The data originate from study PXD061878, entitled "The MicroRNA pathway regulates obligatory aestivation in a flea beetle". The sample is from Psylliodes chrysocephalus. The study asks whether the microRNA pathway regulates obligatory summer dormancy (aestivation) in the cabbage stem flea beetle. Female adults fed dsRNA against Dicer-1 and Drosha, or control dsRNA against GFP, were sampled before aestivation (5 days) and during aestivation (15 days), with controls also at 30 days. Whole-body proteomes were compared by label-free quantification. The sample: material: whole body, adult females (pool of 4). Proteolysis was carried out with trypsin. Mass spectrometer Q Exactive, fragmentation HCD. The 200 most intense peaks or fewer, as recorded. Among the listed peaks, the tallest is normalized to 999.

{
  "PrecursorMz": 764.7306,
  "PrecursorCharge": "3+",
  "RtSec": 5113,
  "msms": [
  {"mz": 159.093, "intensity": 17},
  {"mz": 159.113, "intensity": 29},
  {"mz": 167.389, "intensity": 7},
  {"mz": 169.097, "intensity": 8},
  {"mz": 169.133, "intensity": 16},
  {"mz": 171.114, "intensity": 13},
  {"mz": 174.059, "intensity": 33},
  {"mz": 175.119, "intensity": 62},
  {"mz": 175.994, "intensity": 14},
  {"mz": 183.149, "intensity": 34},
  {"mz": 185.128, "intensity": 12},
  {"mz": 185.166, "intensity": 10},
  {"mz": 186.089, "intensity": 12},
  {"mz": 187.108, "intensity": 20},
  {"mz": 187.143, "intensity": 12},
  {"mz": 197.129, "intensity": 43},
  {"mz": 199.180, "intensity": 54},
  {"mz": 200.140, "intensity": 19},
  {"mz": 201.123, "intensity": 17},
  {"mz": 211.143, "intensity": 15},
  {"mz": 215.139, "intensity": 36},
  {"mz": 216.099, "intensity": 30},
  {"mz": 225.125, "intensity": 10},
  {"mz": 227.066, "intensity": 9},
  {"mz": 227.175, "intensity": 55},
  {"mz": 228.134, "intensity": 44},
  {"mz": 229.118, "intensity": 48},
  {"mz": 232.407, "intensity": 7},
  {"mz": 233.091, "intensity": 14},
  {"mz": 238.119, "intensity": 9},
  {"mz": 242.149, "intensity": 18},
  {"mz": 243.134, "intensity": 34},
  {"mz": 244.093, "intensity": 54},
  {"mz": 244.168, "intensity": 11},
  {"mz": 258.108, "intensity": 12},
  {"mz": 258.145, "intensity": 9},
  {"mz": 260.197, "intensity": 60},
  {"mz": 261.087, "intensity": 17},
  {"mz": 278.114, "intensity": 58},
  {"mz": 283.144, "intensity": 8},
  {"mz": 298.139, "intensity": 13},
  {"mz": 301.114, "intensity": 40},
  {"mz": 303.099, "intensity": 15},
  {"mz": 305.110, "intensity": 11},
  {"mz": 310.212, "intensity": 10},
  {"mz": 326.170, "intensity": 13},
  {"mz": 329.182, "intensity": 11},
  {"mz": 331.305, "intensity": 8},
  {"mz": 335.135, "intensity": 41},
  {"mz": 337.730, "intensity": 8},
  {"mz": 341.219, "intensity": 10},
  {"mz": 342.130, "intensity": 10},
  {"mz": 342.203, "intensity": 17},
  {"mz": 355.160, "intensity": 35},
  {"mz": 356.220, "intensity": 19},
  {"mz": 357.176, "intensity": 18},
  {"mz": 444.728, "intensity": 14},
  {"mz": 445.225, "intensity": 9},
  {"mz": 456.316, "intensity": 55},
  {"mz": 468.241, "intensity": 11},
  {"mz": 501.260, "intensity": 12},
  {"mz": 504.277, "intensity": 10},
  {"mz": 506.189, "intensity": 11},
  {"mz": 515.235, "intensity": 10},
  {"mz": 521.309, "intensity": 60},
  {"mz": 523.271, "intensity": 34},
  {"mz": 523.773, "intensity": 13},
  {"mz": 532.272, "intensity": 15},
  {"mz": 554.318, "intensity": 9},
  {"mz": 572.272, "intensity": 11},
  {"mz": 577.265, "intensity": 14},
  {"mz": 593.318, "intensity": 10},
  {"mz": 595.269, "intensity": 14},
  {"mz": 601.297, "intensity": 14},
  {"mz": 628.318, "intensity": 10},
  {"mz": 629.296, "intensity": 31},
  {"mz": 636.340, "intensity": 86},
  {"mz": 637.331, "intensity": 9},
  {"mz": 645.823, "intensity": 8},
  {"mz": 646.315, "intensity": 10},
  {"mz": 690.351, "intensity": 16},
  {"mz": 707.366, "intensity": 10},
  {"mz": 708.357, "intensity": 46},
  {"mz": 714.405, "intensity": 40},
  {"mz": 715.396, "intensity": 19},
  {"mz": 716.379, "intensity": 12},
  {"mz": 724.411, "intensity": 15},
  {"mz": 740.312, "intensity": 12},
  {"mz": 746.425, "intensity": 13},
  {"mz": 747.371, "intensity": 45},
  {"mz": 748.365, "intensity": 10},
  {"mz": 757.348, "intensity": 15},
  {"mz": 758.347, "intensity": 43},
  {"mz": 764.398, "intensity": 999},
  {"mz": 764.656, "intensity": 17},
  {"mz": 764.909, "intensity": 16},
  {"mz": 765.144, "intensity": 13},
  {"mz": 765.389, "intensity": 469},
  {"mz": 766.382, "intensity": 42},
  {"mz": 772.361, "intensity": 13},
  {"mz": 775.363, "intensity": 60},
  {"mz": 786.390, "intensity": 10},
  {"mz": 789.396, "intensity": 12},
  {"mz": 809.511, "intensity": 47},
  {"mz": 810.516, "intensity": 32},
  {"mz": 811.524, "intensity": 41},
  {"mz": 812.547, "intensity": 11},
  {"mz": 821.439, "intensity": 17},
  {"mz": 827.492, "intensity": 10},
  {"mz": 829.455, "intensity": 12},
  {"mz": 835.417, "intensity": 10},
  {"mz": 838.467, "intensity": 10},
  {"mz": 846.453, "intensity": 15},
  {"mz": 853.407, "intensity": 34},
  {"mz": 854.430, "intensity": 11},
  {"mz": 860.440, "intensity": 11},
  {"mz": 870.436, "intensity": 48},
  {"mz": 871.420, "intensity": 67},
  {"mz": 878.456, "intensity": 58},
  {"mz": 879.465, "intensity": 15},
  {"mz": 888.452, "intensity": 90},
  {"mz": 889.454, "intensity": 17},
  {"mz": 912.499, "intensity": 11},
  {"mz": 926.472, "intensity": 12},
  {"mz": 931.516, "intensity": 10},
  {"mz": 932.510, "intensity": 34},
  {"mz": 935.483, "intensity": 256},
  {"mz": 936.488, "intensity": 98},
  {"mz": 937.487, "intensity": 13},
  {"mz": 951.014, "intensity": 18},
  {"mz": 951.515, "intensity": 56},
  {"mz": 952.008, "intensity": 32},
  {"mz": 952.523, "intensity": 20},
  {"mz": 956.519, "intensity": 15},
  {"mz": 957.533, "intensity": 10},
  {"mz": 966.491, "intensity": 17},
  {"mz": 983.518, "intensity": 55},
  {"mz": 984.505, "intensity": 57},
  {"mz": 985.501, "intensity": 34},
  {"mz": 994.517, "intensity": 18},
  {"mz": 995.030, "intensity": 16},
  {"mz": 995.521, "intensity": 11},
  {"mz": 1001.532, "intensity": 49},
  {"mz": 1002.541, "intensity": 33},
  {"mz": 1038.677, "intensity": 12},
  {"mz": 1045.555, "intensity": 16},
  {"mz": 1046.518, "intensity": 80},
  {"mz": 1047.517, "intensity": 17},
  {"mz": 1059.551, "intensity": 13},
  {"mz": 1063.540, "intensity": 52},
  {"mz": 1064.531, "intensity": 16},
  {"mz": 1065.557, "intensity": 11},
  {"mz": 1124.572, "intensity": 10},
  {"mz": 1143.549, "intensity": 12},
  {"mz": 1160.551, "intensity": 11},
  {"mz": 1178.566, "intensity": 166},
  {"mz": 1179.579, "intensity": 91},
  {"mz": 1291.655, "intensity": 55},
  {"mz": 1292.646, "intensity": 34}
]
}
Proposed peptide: YNGPTLELLIDQGLEDNFLK
Assignment confidence: very strong
Modifications: none; Precursor mass error: +0.6 ppm; Share of listed intensity explained: 43%; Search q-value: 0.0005; Protein's organism: Psylliodes chrysocephalus; Neutral mass: 2291.170 Da
Fragment ions:
* 935.483 = y8
* 1178.566 = y10
* 936.488 = y8 M+1
* 1179.579 = y10 M+1
* 888.452 = b8
* 636.340 = y5
* 1046.518 = y9-NH3
* 871.420 = b8-NH3
* 521.309 = y4
* 260.197 = y2
* 775.363 = b7
* 878.456 = y7
* 278.114 = b2
* 984.505 = b9-NH3
* 983.518 = b9-H2O
* 227.175 = internal LL
* 1291.655 = y11
* 199.180 = internal LL-CO
* 244.093 = internal DQ
* 1063.540 = y9
* 1001.532 = b9
* 870.436 = b8-H2O
* 229.118 = internal ID
* 747.371 = y6-H2O
* 197.129 = internal TL-H2O
* 335.135 = b3
* 301.114 = internal DQG
* 215.139 = internal TL
* 523.271 = y9-H2O++
* 243.134 = internal LE
* 985.501 = b9-NH3 M+1
* 1002.541 = b9 M+1
* 629.296 = b6-NH3
* 216.099 = internal DQ-CO
* 356.220 = internal LEL
* 357.176 = internal IDQ
* 261.087 = b2-NH3
* 201.123 = internal ID-CO
* 1047.517 = y9-NH3 M+1
* 342.203 = internal LID
* 889.454 = b8 M+1
* 879.465 = y7 M+1
* 532.272 = y9++
* 757.348 = b7-H2O
* 171.114 = internal GL
* 937.487 = y8 M+2
* 523.773 = y9-H2O++ M+1
* 187.143 = internal TL-CO
* 186.089 = internal QG
* 1160.551 = y10-H2O
* 860.440 = y7-H2O
* 468.241 = y8++
* 506.189 = internal EDNF
* 646.315 = b6
* 225.125 = internal LE-H2O
* 504.277 = y4-NH3
* 554.318 = internal PTLEL
* 637.331 = y11-H2O++